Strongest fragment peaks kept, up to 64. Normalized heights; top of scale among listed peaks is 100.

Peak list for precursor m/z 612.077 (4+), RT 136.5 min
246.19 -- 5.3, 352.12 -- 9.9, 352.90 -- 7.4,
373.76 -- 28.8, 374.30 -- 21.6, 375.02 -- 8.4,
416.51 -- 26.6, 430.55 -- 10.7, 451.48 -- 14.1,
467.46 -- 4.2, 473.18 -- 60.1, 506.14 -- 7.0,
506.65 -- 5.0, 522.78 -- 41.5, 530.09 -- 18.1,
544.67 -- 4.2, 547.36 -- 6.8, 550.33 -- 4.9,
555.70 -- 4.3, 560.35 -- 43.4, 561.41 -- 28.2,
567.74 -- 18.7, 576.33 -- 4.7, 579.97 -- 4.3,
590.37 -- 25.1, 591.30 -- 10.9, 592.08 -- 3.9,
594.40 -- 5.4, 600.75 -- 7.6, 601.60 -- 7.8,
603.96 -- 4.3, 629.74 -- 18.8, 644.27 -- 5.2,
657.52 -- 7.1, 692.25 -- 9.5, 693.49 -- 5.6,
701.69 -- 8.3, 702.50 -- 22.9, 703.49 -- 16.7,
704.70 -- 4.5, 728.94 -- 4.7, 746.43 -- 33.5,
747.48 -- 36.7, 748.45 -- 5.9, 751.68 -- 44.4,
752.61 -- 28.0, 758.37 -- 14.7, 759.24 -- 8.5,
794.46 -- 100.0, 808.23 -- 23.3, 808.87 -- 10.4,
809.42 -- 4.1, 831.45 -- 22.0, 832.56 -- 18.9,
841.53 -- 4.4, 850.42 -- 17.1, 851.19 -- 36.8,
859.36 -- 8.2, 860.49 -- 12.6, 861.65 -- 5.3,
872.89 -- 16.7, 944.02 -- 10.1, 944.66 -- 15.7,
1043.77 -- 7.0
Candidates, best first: {"(tmtpro)-GDILQIVDQNDALWWQAR": 0.99}
Chemical formula: C104[13C]7H170N28[15N]2O32
Share of listed intensity explained: 32%
Bonds covered: 10 of 17
Protein: MAGUK p55 subfamily member 4 (Mpp4, Q6P7F1)
Position in protein: 272-289
Order not shown by the fragments: G1-I3, L4-Q5, D8-D11, A17-R18
Annotation:
246.19: y2
374.30: y3
560.35: y4
746.43: y5
373.76: y5^2+
859.36: y6
430.55: y6^2+
751.68: y12^2+
808.23: y13^2+
590.37: b3
831.45: b5
944.66: b6
1043.77: b7
758.37: b11^2+
850.42: b13^2+
591.30: b3 13C

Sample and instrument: Species of origin: Mus musculus. Proteomics part of a multi-omics study of retinal aging across nine genetically diverse mouse strains (C57BL/6J, 129S1/SvImJ, NZO/HlLtJ, WSB/EiJ, CAST/EiJ, PWK/PhJ, NOD/ShiLtJ, A/J, BALB/cJ) at 4, 12 and 18+ months in both sexes. Retinal samples were randomized into TMTpro 16-plex multiplexes with a pooled carrier channel, so each run mixes strains and ages. Conditions of this sample: material: retina; mixed conditions: nine mouse strains at 4, 12 and 18 months, both sexes, plus pooled carrier channel. Digestion: trypsin. Spectra were acquired by CID fragmentation; the instrument was Orbitrap Eclipse. Fragment tolerance: 0.5 m/z.